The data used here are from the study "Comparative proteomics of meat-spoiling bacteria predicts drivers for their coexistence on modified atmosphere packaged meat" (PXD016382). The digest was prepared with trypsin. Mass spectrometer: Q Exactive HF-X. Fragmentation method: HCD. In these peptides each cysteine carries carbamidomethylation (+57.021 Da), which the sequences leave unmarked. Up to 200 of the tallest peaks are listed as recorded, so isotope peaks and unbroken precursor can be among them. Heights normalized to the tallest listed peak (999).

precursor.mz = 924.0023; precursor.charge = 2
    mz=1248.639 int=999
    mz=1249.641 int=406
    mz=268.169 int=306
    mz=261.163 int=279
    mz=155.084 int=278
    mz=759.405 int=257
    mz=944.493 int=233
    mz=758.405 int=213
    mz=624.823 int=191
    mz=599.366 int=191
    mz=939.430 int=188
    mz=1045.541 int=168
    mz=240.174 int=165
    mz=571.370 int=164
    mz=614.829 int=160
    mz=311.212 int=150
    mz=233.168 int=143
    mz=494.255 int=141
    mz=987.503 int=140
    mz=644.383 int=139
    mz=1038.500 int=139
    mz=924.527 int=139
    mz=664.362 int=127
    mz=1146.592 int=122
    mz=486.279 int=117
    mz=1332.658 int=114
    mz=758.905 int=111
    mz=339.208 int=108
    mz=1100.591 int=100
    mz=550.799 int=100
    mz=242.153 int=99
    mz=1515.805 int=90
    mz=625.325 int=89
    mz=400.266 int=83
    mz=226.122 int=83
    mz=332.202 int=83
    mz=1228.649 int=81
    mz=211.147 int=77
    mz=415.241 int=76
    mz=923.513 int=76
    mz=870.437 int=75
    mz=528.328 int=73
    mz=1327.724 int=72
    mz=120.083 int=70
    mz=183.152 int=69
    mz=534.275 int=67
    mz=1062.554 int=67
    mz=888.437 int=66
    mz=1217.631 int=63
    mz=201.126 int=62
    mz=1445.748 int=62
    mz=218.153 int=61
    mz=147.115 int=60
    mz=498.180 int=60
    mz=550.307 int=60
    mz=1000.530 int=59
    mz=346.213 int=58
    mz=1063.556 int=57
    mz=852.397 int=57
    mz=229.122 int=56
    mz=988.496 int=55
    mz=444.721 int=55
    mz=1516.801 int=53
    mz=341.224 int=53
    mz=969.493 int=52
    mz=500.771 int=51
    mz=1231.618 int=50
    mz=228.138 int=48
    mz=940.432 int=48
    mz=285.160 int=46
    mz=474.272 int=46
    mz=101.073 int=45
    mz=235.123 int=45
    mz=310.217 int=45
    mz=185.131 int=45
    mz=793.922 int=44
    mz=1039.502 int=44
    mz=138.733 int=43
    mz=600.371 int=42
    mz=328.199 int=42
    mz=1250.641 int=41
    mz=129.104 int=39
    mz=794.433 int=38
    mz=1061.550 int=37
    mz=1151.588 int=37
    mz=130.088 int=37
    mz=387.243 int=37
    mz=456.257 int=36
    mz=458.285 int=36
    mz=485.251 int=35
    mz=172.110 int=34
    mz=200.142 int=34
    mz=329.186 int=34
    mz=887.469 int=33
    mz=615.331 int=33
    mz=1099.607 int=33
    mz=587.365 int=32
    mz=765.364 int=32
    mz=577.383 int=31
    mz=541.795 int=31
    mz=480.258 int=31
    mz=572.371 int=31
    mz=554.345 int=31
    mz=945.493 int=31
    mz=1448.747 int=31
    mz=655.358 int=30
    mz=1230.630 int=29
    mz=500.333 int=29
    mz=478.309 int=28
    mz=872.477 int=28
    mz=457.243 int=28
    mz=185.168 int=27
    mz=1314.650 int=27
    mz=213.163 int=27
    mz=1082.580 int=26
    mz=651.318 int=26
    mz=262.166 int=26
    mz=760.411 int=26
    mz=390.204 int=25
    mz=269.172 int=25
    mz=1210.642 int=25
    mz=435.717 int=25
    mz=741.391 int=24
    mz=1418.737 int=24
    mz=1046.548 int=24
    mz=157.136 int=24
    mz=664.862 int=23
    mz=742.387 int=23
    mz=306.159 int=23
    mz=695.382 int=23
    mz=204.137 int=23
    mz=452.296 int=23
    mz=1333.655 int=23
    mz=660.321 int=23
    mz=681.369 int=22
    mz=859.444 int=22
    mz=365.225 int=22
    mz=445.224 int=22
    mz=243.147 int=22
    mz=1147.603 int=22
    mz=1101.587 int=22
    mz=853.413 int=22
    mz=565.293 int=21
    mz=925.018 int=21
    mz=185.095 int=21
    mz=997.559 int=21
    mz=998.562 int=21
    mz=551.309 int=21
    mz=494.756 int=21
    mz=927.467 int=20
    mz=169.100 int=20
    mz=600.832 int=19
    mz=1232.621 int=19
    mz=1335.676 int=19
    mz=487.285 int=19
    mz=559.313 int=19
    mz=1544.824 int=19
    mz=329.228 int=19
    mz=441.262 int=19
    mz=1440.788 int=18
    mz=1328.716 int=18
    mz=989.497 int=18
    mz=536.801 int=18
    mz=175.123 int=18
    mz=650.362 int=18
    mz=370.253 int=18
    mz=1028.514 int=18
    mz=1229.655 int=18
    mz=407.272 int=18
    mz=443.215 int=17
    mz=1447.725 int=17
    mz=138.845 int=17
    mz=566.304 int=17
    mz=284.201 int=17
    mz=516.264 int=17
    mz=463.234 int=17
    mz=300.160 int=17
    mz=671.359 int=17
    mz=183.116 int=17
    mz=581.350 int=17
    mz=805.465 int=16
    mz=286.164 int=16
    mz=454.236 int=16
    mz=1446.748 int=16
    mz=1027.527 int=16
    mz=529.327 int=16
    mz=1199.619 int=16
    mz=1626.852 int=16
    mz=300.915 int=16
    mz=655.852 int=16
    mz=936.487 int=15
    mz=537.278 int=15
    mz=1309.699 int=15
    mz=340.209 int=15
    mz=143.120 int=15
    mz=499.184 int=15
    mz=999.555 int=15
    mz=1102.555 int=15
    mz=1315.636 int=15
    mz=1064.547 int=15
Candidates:
1. FLAPGIPIVSSNNFEGGK (very strong, 99%)
Elemental formula: C85H131N21O25 | Precursor mass error: +14.9 ppm | Share of listed intensity explained: 42% | Backbone bonds with an ion: 15 of 17 | Measured neutral mass: 1845.990 Da | Residues the ladder does not order: F1-L2, E15-G16
Identified fragments: y12 at 1248.64; y12 isotope at 1249.64; internal PGI at 268.17; b2 at 261.16; y15²⁺ at 758.41; y12²⁺ at 624.82; b6 at 599.37; y9 at 939.43; a6 at 571.37; a2 at 233.17; y10 at 1038.50; b5 at 486.28; y15²⁺ isotope at 758.91; internal LAPG at 339.21; y15 at 1515.81; y12²⁺ isotope at 625.33; internal APG at 226.12; b3 at 332.20; Imm-F at 120.08; y1 at 147.12; y8 at 852.40; y15 isotope at 1516.80; y12-NH3 at 1231.62; y9 isotope at 940.43; internal PIV at 310.22; y16²⁺ at 793.92; y10 isotope at 1039.50; b6 isotope at 600.37; y12 2nd isotope at 1250.64; y1-H2O at 129.10; y11 at 1151.59; y1-NH3 at 130.09; a5 at 458.29; y7 at 765.36; internal PGIPIV at 577.38; a6 isotope at 572.37; y12-H2O at 1230.63; internal PGIPI at 478.31; y6 at 651.32; b2 isotope at 262.17; y4 at 390.20; internal PGI isotope at 269.17; y14 at 1418.74; y2 at 204.14; y13²⁺ at 681.37; internal PGIP at 365.23; y3-H2O at 243.15; y12-NH3 isotope at 1232.62; b5 isotope at 487.29; b6-H2O at 581.35; b16-NH3 at 1626.85; y5 at 537.28; internal LAPG isotope at 340.21
Likely also present: ALVETNGDIDAAIDYLR, charge 2, m/z 924.99; its peaks: y1 at 175.12; b2 at 185.13; b3 at 284.20; y4 at 566.30; y8 at 936.49; y12 at 1335.68